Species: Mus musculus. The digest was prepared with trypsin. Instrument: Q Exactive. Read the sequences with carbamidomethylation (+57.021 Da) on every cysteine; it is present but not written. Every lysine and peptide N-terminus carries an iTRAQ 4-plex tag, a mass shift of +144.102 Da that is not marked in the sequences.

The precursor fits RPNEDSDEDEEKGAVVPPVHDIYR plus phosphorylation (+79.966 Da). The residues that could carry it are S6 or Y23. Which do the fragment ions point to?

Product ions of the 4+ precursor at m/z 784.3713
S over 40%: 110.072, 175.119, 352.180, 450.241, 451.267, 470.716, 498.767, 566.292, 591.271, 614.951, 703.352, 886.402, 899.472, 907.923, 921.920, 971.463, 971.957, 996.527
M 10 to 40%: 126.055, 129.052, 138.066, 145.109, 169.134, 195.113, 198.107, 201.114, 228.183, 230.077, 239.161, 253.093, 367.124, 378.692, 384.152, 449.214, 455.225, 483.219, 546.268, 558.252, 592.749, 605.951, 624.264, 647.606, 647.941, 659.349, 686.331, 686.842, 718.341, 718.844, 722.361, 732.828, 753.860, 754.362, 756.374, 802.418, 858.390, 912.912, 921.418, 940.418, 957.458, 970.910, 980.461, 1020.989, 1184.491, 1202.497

The modification is placed on S6, which gives RPNEDS[Phospho]DEDEEKGAVVPPVHDIYR. y8²⁺ at 498.767, y7 at 899.472 and y8 at 996.527 will fit S6 but will not fit Y23.

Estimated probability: 0.99
Assignments: [(110.07, "immonium H"), (145.11, "intact tag"), (175.12, "y1"), (195.11, "PP internal"), (253.09, "HD internal"), (352.18, "y5²⁺"), (378.69, "b5²⁺"), (449.21, "PVHD internal"), (450.24, "y7²⁺"), (451.27, "y3"), (470.72, "b7-H3PO4²⁺"), (498.77, "y8²⁺"), (546.27, "PPVHD internal"), (566.29, "y4"), (592.75, "b9-H3PO4²⁺"), (647.61, "b14³⁺"), (647.94, "b14³⁺ isotope"), (659.35, "PPVHDI internal"), (686.33, "y5-NH3"), (703.35, "y5"), (756.37, "b5"), (802.42, "y6"), (886.40, "b13-H3PO4²⁺"), (899.47, "y7"), (921.92, "b14-H3PO4²⁺"), (940.42, "b7-H3PO4"), (970.91, "b14²⁺"), (971.46, "b15-H3PO4²⁺"), (971.96, "b15-H3PO4²⁺ isotope"), (996.53, "y8"), (1020.99, "b16-H3PO4²⁺"), (1184.49, "b9-H3PO4")]